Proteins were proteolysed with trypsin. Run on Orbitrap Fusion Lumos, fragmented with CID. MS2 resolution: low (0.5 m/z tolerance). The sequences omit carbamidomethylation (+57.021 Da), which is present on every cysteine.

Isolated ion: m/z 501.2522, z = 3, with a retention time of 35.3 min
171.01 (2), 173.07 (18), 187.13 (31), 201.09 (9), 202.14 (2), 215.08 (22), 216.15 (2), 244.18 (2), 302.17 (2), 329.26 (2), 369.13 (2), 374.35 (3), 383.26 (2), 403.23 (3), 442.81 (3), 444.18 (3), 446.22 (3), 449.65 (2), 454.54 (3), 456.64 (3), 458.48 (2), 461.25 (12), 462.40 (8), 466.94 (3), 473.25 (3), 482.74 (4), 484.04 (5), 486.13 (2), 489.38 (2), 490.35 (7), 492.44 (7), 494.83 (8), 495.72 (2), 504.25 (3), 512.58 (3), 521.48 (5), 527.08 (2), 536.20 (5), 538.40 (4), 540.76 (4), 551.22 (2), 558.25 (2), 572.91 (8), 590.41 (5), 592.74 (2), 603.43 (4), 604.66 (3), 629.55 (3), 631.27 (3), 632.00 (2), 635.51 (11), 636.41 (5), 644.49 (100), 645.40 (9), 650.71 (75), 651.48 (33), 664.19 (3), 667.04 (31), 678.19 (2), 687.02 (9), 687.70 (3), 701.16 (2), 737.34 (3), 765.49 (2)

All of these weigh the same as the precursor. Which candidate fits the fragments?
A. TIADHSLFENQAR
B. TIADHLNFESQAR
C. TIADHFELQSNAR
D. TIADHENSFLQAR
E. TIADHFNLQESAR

It's B: TIADHLNFESQAR. b and y ions that find a matching peak: 11 for A, 18 for B, 7 for C, 11 for D and 10 for E.

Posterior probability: 99%
Peak labels: 187.13 a2, 374.35 y3, 461.25 y4, 538.40 b5, 590.41 y5, 635.51 y11-H2O++, 644.49 y11++, 765.49 b7